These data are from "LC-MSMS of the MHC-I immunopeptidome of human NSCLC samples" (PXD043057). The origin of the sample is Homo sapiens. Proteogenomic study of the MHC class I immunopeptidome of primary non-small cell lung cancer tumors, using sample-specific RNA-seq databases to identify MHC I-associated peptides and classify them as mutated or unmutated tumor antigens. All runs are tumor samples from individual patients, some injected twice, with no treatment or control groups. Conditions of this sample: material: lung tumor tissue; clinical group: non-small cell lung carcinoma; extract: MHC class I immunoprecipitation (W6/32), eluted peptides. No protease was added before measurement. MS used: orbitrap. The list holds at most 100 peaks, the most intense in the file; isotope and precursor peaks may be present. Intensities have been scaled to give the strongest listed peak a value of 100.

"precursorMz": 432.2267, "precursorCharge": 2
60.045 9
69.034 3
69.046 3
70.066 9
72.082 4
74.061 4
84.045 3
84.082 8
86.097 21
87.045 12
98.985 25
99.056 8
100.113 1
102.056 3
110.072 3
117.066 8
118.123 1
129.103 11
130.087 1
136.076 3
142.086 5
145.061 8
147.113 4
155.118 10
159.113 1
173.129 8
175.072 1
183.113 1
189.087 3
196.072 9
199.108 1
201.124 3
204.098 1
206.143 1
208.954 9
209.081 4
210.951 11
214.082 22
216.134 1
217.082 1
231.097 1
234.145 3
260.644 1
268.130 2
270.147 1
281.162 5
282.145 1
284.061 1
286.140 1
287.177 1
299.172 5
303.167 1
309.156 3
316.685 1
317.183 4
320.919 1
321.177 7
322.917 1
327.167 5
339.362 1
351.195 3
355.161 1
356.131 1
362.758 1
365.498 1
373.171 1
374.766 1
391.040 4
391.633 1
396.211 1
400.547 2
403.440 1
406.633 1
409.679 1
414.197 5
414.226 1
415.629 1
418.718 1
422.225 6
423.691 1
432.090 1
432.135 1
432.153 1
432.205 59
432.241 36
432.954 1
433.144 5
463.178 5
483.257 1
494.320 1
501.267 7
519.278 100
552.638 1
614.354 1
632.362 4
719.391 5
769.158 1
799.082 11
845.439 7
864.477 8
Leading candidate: GSSLPTSSK - 0.99
Mods: none; Chemical formula: C35H62N10O15; Theoretical neutral mass: 862.4396 Da; Error: -0.9 ppm; Explained intensity: 47%; Cleavages seen: 7 of 8; Protein match: Golgi resident protein GCP60 (ACBD3, Q9H3P7); Species: Homo sapiens; Precursor neutral mass: 862.439 Da; Stretches of unproven order: G1-S2
Fragment ions:
y5 519.278
b3-H2O 214.082
imm L/I 86.097
y1-H2O 129.103
imm P 70.066
imm S 60.045
b2 145.061
a2 117.066
internal SL-CO 173.129
imm K-NH3 84.082
y3 321.177
y5-H2O 501.267
y4 422.225
y7 719.391
b4-H2O 327.167
y6 632.362
imm T 74.061
y1 147.113
internal SL 201.124
y2 234.145
internal TS 189.087
y7-H2O++ 351.195
internal PTS-H2O 268.130
internal SL-H2O 183.113
internal PTSS 373.171
internal PTS 286.140
y6-H2O 614.354
internal SS 175.072
internal PT 199.108
y6++ 316.685
y1-NH3 130.087
a3 204.098
y3-H2O 303.167
y2-H2O 216.134